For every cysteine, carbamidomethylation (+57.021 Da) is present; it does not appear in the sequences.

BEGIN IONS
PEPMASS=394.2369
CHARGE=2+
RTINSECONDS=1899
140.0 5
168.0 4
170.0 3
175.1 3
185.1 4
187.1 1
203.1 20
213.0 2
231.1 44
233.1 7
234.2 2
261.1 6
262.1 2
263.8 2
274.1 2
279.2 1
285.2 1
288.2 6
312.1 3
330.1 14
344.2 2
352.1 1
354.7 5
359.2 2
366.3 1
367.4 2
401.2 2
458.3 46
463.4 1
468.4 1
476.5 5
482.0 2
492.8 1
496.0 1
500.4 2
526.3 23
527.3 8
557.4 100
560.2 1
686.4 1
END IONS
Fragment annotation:
y1	175.1
y2	288.2
y4	458.3
y5	557.4
b2	231.1
b3	330.1
b4	401.2
b2-18	213.0
b3-18	312.1
a2	203.1
Putative peptide: TEVAVLR (0.99)
Calculated mass: 786.4600 Da
Residues whose order the peaks leave open: T1-E2

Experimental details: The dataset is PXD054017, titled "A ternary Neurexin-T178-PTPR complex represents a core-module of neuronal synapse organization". Species listed for the study: Mus musculus and Rattus norvegicus. Protein cleavage by trypsin. Fragmentation type: CID. The fragment scans are low resolution (about ±0.5 m/z).